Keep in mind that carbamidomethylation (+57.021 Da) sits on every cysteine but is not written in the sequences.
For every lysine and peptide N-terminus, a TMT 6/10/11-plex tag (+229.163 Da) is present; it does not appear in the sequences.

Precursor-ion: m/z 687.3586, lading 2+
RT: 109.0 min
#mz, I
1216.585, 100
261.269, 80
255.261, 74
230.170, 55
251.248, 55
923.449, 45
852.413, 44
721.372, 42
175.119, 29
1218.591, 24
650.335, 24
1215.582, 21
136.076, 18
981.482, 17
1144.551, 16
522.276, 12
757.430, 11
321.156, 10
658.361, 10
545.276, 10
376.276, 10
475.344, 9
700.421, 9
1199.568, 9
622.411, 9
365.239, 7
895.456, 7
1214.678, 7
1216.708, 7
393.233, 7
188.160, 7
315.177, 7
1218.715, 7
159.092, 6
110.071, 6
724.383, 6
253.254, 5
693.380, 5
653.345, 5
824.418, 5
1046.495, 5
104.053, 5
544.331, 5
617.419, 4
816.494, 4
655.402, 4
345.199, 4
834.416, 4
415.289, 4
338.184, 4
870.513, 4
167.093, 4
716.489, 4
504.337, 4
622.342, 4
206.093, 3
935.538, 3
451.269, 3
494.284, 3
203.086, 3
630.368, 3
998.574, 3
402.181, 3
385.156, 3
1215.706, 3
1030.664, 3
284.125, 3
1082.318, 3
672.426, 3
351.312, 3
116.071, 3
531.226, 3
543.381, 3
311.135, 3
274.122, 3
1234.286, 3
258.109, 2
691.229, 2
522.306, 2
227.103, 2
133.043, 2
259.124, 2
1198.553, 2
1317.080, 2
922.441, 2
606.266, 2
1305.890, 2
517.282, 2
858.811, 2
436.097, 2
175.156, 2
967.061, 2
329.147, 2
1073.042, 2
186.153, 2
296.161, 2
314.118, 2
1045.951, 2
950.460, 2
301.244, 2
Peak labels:
ion	m/z
cleaved tag	230.170
b6	923.449
b5	852.413
b4	721.372
y1	175.119
b3	650.335
immonium Y	136.076
y8	981.482
b2	522.276
y2-NH3	321.156
a1	365.239
a6	895.456
b1	393.233
y6	724.383
a4	693.380
y5	653.345
a5	824.418
immonium M	104.053
y2	338.184
a3	622.342
y3	451.269
a2	494.284
internal-QAMA	402.181
internal-EQA-H2O	311.135
internal-AMA	274.122
y4	522.306
internal-EQA	329.147
Rank 1: YEQAMAIYR 99%
PTMs: only the fixed ones; Molecular formula: C59[13C]4H97N14[15N]O17S; Calculated monoisotopic mass: 1372.7012 Da; Share of listed intensity explained: 36%; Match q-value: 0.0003; Species: Mytilus galloprovincialis; Order not fixed by the main ion series: none

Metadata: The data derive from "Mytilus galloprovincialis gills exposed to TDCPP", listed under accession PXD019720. Taxonomy: Mytilus galloprovincialis. Conditions of this sample: run type: fraction series; material: gills; mixed conditions: control, solvent control (acetone) and TDCPP 10 µg/L at 7 and 28 days; extract: high pH reversed-phase peptide fraction; fraction: fraction 4. Protease: trypsin. The peptides were measured on LTQ Orbitrap Elite.